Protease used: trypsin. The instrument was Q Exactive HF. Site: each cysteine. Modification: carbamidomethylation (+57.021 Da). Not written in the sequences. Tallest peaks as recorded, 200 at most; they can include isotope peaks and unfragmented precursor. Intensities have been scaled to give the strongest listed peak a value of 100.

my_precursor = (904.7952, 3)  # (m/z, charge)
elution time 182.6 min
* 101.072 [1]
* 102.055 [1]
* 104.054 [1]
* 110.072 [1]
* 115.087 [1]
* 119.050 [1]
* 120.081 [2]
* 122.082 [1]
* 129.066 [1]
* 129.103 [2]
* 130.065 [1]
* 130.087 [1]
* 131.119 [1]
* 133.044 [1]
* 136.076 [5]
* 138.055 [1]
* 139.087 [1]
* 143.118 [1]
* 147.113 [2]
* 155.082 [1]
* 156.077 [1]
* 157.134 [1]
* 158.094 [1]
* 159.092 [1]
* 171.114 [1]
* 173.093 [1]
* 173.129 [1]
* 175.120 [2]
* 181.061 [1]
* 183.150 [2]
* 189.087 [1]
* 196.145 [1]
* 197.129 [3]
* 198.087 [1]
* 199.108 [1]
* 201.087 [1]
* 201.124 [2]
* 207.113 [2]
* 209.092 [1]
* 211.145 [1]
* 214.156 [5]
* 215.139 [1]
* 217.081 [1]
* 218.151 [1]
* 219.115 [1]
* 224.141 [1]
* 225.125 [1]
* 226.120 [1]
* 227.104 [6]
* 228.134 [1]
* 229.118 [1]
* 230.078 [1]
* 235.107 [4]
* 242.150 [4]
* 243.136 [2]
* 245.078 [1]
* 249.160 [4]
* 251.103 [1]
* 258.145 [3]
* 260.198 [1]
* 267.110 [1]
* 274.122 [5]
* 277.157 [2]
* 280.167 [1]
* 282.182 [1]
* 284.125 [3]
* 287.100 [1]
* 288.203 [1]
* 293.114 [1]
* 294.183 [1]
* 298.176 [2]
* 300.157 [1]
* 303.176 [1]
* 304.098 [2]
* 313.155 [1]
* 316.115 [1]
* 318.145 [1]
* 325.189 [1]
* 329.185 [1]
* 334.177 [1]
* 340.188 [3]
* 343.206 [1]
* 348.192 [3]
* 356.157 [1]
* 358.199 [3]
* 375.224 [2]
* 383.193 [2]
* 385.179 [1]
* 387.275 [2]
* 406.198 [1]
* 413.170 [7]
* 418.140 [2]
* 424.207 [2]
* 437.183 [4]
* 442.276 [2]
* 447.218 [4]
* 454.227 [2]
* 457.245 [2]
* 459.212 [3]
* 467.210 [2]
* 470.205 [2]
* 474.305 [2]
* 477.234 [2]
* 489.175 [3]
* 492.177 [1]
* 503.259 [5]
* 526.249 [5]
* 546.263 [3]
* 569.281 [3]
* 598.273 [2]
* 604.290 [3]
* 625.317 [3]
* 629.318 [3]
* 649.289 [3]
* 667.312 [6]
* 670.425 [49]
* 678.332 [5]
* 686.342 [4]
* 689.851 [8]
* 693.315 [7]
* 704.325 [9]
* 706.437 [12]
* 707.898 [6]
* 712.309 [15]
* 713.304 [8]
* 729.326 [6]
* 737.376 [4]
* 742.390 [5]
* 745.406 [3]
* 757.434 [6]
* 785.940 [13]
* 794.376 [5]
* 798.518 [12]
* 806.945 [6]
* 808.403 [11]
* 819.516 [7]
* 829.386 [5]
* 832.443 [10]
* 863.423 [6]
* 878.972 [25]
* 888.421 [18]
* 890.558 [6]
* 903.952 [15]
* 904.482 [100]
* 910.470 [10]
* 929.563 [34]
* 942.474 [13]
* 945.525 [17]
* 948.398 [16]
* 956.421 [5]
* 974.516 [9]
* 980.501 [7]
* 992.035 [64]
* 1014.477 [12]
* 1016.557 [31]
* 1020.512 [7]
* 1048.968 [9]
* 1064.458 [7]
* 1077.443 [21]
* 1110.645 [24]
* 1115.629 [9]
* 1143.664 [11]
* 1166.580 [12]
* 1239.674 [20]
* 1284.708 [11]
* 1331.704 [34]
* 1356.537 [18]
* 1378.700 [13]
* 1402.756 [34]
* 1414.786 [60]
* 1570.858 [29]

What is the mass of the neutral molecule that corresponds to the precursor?
With 1.00728 as the proton mass, (m/z − 1.00728) × 3 = 2711.364 Da.

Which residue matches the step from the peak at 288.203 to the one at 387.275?
gap=99.072; residue=valine (V); residue mass=99.068

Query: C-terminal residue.
The residue is arginine (R).

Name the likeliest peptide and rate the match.
QIMGDNAPEWGVGSQNVMKPVSVLR, 99%

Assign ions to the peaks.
{"175.12": "y1", "288.20": "y2", "387.28": "y3", "474.31": "y4", "670.43": "y6", "798.52": "y7", "929.56": "y8", "1414.79": "y13", "707.90": "y13^2", "757.43": "y14^2", "1570.86": "y15", "785.94": "y15^2", "878.97": "y16^2", "992.04": "y18^2", "242.15": "b2", "956.42": "b9", "158.09": "y1-17", "224.14": "b2-18", "225.13": "b2-17", "712.31": "b7-18", "101.07": "a1", "214.16": "a2", "287.10": "int GDN", "304.10": "int MGD", "418.14": "int MGDN", "470.21": "int PEWG", "102.06": "imm(E)", "104.05": "imm(M)", "159.09": "imm(W)"}

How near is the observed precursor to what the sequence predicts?
The theoretical value, m/z 904.7914, yields a relative error of +4.2 ppm.

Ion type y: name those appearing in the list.
y1, y2, y3, y4, y6, y7, y8, y13, y14, y15, y16 and y18.